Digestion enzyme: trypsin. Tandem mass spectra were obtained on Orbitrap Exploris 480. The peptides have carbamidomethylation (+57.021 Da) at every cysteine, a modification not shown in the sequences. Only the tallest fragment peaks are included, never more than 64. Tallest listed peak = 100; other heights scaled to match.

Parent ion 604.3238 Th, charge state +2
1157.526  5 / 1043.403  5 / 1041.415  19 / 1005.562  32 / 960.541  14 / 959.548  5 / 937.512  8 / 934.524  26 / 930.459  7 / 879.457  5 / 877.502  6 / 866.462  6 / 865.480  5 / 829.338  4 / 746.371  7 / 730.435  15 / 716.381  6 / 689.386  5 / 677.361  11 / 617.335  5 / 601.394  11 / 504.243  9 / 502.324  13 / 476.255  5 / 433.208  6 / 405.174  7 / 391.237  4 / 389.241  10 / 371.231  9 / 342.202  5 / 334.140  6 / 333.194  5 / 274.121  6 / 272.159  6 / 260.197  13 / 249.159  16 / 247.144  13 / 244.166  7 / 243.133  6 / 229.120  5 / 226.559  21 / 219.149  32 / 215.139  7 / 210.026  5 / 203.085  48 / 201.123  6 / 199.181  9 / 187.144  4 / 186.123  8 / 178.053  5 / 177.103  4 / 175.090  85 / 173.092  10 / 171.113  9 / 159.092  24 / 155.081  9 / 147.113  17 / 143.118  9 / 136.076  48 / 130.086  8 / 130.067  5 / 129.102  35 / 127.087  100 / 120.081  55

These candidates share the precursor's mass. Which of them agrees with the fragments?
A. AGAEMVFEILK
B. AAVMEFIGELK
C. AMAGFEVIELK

AMAGFEVIELK, choice C.

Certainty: confident, 99%
Explained peaks: 175.09 -> a2; 120.08 -> imm(F); 203.09 -> b2; 129.10 -> y1-H2O; 1005.56 -> y9; 934.52 -> y8; 147.11 -> y1; 730.44 -> y6; 502.32 -> y4; 260.20 -> y2; 601.39 -> y5; 389.24 -> y3; 371.23 -> y3-H2O; 130.09 -> y1-NH3; 405.17 -> AGFE internal; 877.50 -> y7; 334.14 -> GFE internal; 433.21 -> GFEV internal; 274.12 -> b3; 342.20 -> EVI internal